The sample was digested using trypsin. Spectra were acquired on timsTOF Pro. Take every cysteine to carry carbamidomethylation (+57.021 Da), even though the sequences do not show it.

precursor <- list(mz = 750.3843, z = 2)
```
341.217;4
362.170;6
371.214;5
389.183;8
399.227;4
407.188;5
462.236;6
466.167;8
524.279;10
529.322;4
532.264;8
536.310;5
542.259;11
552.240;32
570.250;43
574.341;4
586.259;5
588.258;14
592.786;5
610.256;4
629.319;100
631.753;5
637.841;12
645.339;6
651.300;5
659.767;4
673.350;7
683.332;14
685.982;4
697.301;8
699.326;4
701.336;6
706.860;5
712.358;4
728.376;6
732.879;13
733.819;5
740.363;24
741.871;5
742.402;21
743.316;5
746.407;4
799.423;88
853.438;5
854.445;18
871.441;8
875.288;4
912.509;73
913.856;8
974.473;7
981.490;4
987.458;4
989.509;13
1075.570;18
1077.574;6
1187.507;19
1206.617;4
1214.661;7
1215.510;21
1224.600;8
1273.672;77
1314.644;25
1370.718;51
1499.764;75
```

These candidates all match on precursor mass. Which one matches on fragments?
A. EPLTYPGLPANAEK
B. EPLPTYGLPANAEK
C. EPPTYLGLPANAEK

It's C: EPPTYLGLPANAEK. Match counts for b and y ions: 7 for A, 7 for B and 10 for C.

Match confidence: 0.99
Peak assignments: {"internal-PTY": 362.170, "b4-18": 407.188, "y5": 532.264, "b5-18": 570.250, "b5": 588.258, "y6": 629.319, "a6": 673.350, "b6-18": 683.332, "b6": 701.336, "b7-18": 740.363, "parent-17^2": 741.871, "y7": 742.402, "y8": 799.423, "b8-18": 853.438, "b8": 871.441, "y9": 912.509, "y10": 1075.570, "b12-18": 1206.617, "b12": 1224.600, "y12": 1273.672, "y13": 1370.718, "parent": 1499.764}